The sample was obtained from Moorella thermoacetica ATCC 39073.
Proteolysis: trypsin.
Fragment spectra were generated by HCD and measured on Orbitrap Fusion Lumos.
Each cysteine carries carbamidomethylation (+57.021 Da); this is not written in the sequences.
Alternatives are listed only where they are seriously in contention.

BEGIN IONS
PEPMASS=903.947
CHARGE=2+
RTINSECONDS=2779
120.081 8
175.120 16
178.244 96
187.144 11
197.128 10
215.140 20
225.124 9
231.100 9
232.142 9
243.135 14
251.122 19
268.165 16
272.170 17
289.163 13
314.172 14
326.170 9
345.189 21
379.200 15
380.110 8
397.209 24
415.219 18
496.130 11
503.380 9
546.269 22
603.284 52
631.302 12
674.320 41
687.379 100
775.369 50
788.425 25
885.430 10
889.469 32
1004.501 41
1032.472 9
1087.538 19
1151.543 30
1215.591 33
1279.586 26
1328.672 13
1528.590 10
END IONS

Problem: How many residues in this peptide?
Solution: Its length is 16 residues.

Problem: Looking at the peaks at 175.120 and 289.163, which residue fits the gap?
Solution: The observed gap, 114.043, agrees with the residue mass of asparagine (N), 114.043.

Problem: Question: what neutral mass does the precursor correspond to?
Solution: That works out to 1805.879 Da: (m/z − 1.00728) × 2.

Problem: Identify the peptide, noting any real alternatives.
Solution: EIATLQM(ox)DTTPSTINR
Probability correct: 99%
Could also be: none

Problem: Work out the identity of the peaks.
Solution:
687.379 y6
1004.501 y9
1215.591 y11-CH4SO
889.469 y8
1151.543 y10
1279.586 y11
788.425 y7
397.209 b4-H2O
215.140 a2
1087.538 y10-CH4SO
415.219 b4
175.120 y1
243.135 b2
314.172 b3
289.163 y2
631.302 y11-H2O^2+
225.124 b2-H2O

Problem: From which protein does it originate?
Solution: Acriflavin resistance protein (Moth_2369, Q2RFY8), residues 792 to 807.

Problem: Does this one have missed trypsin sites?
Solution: Count: 0.

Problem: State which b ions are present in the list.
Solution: b2, b3 and b4.